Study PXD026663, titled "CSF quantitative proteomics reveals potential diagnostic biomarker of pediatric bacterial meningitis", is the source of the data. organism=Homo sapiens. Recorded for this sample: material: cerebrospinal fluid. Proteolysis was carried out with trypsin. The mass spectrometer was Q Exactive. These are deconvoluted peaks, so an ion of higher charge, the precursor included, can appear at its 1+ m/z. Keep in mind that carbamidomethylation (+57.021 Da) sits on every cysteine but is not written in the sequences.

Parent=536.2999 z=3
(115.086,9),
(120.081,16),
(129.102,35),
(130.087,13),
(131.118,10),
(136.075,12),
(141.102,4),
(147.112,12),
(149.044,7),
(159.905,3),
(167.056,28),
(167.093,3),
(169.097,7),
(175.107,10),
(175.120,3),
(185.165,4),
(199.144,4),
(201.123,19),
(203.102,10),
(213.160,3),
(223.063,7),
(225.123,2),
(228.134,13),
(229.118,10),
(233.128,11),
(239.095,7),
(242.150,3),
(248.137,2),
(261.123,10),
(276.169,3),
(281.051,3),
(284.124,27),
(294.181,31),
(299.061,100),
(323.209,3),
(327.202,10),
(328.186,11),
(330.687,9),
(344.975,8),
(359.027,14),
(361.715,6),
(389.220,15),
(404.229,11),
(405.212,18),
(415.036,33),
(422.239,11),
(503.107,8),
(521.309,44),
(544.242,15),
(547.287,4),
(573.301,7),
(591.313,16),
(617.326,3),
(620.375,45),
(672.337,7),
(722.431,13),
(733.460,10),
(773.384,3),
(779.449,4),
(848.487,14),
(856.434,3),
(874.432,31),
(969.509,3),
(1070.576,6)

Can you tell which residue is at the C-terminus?
K (lysine).

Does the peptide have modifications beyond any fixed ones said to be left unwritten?
Negative.

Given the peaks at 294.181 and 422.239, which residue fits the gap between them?
A residue mass of 128.059, that of glutamine (Q), matches the observed gap of 128.058.

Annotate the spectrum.
y1 +K	147.112
y2 +F	294.181
y3 +Q	422.239
y4 +V	521.309
y5 +V	620.375
y6 +I	733.460
y7 +D	848.487
b2 +TT	203.102
b5 +KPY	591.313
b8 +PAD	874.432
y1-18	129.102
y1-17	130.087
y2-18	276.169
y3-18	404.229
y3-17	405.212
b5-18	573.301
b9-18	969.509
a2	175.107
int(PAD)	284.124
int(TKP)	327.202
int(DIV)	328.186
int(KPY)	389.220
int(PYPAD)	544.242
immonium F	120.081
immonium Y	136.075

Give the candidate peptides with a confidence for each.
- TTKPYPADIVVQFK - confident